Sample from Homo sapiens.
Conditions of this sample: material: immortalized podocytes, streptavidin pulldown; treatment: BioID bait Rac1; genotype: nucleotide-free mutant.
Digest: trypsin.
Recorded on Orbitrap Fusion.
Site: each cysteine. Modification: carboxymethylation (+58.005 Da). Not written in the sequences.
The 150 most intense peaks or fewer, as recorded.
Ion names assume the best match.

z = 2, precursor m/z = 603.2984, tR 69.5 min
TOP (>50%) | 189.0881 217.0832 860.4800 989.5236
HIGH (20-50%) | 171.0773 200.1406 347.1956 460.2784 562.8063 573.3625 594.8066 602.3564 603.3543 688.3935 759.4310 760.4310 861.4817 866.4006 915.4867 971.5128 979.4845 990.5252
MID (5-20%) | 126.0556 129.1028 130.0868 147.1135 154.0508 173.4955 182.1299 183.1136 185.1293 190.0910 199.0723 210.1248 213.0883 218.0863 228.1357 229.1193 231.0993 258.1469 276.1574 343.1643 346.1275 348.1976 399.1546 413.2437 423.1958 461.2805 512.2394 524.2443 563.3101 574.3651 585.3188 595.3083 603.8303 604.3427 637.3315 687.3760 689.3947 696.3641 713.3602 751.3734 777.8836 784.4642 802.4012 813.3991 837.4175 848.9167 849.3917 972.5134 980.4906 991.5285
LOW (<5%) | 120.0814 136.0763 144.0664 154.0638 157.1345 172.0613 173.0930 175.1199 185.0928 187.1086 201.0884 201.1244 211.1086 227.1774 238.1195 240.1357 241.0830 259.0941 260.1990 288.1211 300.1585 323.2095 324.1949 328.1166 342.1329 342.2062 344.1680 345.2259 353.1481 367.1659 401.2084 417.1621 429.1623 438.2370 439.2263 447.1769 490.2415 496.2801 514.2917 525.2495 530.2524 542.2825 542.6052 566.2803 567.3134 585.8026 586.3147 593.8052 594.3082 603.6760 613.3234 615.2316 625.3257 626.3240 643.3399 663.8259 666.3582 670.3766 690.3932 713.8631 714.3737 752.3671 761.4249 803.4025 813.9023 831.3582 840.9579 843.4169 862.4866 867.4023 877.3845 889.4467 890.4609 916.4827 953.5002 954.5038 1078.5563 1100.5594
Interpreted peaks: 147.1135: y1 +K | 276.1574: y2 +E | 347.1956: y3 +A | 460.2784: y4 +L | 573.3625: y5 +L | 688.3935: y6 +D | 759.4310: y7 +A | 860.4800: y8 +T | 989.5236: y9 +E | 217.0832: b2 +SE | 346.1275: b3 +E | 447.1769: b4 +T | 129.1028: y1-H2O | 130.0868: y1-NH3 | 258.1469: y2-H2O | 670.3766: y6-H2O | 971.5128: y9-H2O | 1100.5594: y10-H2O | 199.0723: b2-H2O | 328.1166: b3-H2O | 429.1623: b4-H2O | 615.2316: b6-H2O | 189.0881: a2 | 157.1345: internal LA-CO | 173.0930: internal TA | 185.1293: internal LA | 201.0884: internal AE | 201.1244: internal DL-CO | 213.0883: internal ET-H2O | 227.1774: internal LL | 229.1193: internal DL | 231.0993: internal ET | 241.0830: internal EE-H2O | 259.0941: internal EE | 288.1211: internal TAD | 300.1585: internal ADL | 342.2062: internal DLL | 401.2084: internal TADL | 413.2437: internal ADLL | 417.1621: internal ETAD | 190.0910: a2 13C | 218.0863: b2 13C | 348.1976: y3 13C | 461.2805: y4 13C | 574.3651: y5 13C | 689.3947: y6 13C | 690.3932: y6 13C2 | 760.4310: y7 13C | 861.4817: y8 13C | 862.4866: y8 13C2 | 972.5134: y9-H2O 13C | 990.5252: y9 13C | 991.5285: y9 13C2
Proposed sequence: SEETADLLAEK (99%)
Chemical formula: C50H84N12O22; Calculated monoisotopic mass: 1204.5823 Da; Bond coverage: 9 of 10; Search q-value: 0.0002; Protein: Merlin (NF2, P35240); Protein positions: 377-387; Taxon: Homo sapiens; Neutral mass: 1204.582 Da; Residues the ladder does not order: S1-E2
Probably mixed in: QVLDNLTM[Oxidation]EK, charge 2, m/z 603.81; its peaks: 228.1357: b2 | 423.1958: y3 | 524.2443: y4 | 637.3315: y5 | 751.3734: y6 | 866.4006: y7 | 979.4845: y8 | 1078.5563: y9